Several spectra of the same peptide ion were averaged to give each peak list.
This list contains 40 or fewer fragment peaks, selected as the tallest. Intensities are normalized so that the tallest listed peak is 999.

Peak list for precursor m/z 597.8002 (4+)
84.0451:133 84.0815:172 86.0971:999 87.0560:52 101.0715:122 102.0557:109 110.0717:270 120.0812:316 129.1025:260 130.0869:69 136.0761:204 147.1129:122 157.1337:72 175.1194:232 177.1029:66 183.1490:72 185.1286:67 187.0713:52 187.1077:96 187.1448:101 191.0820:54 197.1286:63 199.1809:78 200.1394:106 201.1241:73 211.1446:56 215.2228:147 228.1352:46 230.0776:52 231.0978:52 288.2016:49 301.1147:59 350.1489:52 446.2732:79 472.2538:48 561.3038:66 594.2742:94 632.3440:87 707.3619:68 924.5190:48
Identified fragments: 175.1194 -> y1; 288.2016 -> y2; 446.2732 -> y4; 561.3038 -> y5; 632.3440 -> y6; 472.2538 -> y9-H2O++; 187.0713 -> internal AD; 200.1394 -> internal LN-CO; 228.1352 -> internal LN; 230.0776 -> internal ND; 231.0978 -> internal TE; 301.1147 -> internal N(+0.98)GQ; 84.0451 -> imm E-H2O; 84.0815 -> imm K-NH3; 86.0971 -> imm L/I; 87.0560 -> imm N; 101.0715 -> imm Q; 102.0557 -> imm E; 110.0717 -> imm H; 120.0812 -> imm F
Interpretation: KFAHSN(+0.98)GQLNDTLTEVADGTLR (prob. 0.50) / KFAHSNGQLN(+0.98)DTLTEVADGTLR (prob. 0.10)
Positional isomers that this scan does not fully resolve.

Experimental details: Sample organism: Escherichia coli. Spectra were acquired by HCD fragmentation.